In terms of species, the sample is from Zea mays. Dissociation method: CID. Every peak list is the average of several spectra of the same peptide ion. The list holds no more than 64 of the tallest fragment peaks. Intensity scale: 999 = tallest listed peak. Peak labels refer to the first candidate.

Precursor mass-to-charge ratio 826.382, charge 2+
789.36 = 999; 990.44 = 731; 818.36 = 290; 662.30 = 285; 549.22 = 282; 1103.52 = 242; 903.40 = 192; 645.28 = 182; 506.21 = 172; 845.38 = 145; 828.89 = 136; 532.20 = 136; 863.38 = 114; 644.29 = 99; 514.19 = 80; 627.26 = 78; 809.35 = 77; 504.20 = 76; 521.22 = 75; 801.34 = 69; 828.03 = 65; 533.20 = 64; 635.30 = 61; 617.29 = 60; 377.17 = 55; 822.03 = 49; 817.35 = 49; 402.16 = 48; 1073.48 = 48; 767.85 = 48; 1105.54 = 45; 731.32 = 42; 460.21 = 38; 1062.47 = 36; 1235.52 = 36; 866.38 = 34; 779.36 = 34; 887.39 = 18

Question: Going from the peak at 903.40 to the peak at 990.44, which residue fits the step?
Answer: The gap is 87.04, which matches serine (S), residue mass 87.03.

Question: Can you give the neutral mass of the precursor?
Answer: By the relation M = (m/z − 1.00728) × 2, M is 1650.749 Da.

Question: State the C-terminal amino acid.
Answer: Arginine, symbol R.

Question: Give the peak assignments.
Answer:
377.17  y3
506.21  y4
789.36  y7
903.40  y8
990.44  y9
1103.52  y10
402.16  b4
549.22  b5
662.30  b6
863.38  b8
617.29  y11-NH3²⁺
532.20  b5-NH3
644.29  b6-H2O
645.28  b6-NH3
731.32  b7-H2O
845.38  b8-H2O
521.22  a5
817.35  prec-H2O²⁺
533.20  b5-NH3+i

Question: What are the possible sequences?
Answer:
1. GTENFISNPSVESDR, probability 99%

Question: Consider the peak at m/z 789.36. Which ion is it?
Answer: That peak, m/z 789.36, is y7: the last 7 residues (PSVESDR), charge 1+.

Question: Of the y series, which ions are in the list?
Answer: y3, y4, y7, y8, y9 and y10.

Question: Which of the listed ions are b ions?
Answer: b4, b5, b6 and b8.

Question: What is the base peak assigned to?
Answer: The ion y7 gives the peak at m/z 789.36; it corresponds to the last 7 residues (PSVESDR), charge 1+.